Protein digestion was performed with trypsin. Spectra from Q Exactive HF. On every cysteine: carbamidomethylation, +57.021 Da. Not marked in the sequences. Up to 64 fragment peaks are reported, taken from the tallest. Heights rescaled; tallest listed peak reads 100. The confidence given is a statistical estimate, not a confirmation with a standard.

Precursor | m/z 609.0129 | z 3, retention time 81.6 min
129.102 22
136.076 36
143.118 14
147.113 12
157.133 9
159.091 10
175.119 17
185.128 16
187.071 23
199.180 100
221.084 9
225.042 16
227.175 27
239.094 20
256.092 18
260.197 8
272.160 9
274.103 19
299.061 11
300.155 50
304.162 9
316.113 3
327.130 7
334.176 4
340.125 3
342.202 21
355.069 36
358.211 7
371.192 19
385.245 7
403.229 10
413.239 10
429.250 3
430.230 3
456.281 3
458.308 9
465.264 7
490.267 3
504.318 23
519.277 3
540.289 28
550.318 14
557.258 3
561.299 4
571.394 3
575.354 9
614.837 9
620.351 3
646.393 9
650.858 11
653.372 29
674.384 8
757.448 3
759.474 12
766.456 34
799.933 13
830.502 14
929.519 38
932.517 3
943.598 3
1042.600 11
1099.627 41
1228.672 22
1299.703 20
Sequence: LIDALAEGLYLLHVER (confident, 99%)
Modifications: none
Monoisotopic mass: 1824.0145 Da
Mass error: +1.3 ppm
Explained intensity: 64%
Bond coverage: 14 of 15
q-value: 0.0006
Neutral mass: 1824.017 Da
Order not fixed by the main ion series: none
Fragment assignments: a(2) at 199.180 | int. IDA at 300.155 | y(9) at 1099.627 | y(7) at 929.519 | Imm-Y at 136.076 | y(6) at 766.456 | y(5) at 653.372 | y(4) at 540.289 | b(2) at 227.175 | int. DA at 187.071 | y(10) at 1228.672 | b(3) at 342.202 | y(11) at 1299.703 | int. DALA at 371.192 | y(1) at 175.119 | int. AL at 185.128 | y(9)²⁺ at 550.318 | y(14)²⁺ at 799.933 | y(8) at 1042.600 | y(3) at 403.229 | b(4) at 413.239 | y(2) at 304.162 | y(10)²⁺ at 614.837 | int. AL-CO at 157.133 | y(7)²⁺ at 465.264 | a(4) at 385.245 | int. GLY at 334.176